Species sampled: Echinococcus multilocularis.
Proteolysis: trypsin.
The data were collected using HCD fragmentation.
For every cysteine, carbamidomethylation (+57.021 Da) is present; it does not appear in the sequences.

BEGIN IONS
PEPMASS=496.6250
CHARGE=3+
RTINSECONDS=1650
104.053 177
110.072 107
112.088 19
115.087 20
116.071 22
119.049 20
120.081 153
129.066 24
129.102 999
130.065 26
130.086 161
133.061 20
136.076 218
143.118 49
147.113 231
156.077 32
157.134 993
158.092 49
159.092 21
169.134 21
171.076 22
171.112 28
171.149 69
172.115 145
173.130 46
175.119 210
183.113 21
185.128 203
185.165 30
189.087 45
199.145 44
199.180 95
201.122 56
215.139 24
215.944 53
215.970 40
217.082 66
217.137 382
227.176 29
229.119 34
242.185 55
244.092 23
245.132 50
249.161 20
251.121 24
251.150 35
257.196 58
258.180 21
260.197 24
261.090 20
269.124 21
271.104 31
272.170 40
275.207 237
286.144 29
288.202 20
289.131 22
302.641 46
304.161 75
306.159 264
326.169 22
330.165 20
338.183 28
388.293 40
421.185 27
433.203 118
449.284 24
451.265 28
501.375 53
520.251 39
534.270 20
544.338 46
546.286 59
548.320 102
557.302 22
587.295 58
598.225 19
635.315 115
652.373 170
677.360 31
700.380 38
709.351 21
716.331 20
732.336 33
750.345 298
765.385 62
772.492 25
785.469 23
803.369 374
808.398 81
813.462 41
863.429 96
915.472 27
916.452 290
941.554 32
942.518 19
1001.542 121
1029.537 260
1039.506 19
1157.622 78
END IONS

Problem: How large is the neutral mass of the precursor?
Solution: Neutral mass: 1486.853 Da; formula: (m/z − 1.00728) × 3.

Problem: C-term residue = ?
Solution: K, that is, lysine.

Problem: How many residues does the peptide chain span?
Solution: 13 residues in total.

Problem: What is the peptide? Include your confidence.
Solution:
* ALSEFRAPDIIKK [0.99]

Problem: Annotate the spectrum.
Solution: 147.113 -> y1 +K | 275.207 -> y2 +K | 388.293 -> y3 +I | 501.375 -> y4 +I | 544.338 -> y9^2 | 652.373 -> y11^2 +SE | 185.128 -> b2 +AL | 129.102 -> y1-18 | 130.086 -> y1-17 | 257.196 -> y2-18 | 258.180 -> y2-17 | 157.134 -> a2 | 326.169 -> int(PDI) | 330.165 -> int(LSE) | 520.251 -> int(SEFR) | 112.088 -> immonium R-17 | 120.081 -> immonium F

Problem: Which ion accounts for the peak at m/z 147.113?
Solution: Ion: y1. m/z: 147.113. Corresponds to the last residue (K), charge 1+.

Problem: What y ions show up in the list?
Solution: y1, y2, y3, y4, y9 and y11.